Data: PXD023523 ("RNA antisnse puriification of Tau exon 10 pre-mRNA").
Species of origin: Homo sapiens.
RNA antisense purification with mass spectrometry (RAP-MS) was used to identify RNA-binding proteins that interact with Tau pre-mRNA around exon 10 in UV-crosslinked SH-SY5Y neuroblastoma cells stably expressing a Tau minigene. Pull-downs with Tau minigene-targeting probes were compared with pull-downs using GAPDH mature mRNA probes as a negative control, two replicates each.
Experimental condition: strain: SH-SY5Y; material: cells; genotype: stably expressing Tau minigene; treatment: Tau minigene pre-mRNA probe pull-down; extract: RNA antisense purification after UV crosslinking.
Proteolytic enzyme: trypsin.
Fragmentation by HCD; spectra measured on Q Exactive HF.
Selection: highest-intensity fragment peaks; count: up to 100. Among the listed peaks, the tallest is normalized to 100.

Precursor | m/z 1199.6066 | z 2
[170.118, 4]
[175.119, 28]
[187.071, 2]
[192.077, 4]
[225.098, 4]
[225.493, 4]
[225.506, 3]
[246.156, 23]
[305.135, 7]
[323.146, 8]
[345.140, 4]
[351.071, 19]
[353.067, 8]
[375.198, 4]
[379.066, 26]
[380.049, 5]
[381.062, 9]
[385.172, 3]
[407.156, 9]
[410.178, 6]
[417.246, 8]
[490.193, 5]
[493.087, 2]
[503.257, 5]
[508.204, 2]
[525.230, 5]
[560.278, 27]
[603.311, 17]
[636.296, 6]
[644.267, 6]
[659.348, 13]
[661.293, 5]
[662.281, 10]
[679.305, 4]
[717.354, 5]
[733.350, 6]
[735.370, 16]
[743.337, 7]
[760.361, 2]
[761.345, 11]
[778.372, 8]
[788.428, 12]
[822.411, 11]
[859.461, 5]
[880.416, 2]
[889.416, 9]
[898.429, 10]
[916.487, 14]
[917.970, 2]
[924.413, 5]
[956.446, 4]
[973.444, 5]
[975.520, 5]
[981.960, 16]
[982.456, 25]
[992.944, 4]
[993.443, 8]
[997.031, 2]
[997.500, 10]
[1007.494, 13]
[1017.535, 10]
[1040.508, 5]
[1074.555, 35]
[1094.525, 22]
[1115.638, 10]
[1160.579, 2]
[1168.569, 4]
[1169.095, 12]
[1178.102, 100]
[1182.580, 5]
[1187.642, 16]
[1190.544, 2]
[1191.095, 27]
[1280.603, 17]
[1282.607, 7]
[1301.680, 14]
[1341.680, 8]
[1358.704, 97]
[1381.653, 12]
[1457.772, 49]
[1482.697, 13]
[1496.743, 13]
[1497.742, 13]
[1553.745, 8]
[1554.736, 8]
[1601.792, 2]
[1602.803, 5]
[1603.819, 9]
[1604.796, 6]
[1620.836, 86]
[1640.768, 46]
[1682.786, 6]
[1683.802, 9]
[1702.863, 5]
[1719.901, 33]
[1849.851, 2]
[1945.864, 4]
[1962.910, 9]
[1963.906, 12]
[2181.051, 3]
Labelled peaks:
ion	m/z
y1	175.119
y3	417.246
y5	603.311
y7	788.428
y8	859.461
y9	916.487
y10	1017.535
y11	1074.555
y12	1187.642
y13	1301.680
y14	1358.704
y15	1457.772
y16	1620.836
y17	1719.901
b4	407.156
b5	508.204
b6	679.305
b7	778.372
b9	1040.508
y14-NH3	1341.680
y16-NH3	1603.819
y17-NH3	1702.863
b5-H2O	490.193
b6-H2O	661.293
b6-NH3	662.281
b7-H2O	760.361
b7-NH3	761.345
b8-NH3	924.413
b14-NH3++	733.350
precursor-NH3++	1191.095
internal-GE	187.071
internal-GGET	345.140
Best candidate: YGGETK[Carbamyl]VYVGNLGTGAGKGELER [90%]
Modified residues: carbamylation on K6
Elemental formula: C103H164N30O36
Monoisotopic mass: 2397.1925 Da
Intensity explained: 44%
Backbone bonds with an ion: 16 of 22
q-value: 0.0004
Protein: Serine/arginine-rich splicing factor 7 (SRSF7, Q16629)
Location: 7-29
Species: Homo sapiens
Precursor neutral mass: 2397.199 Da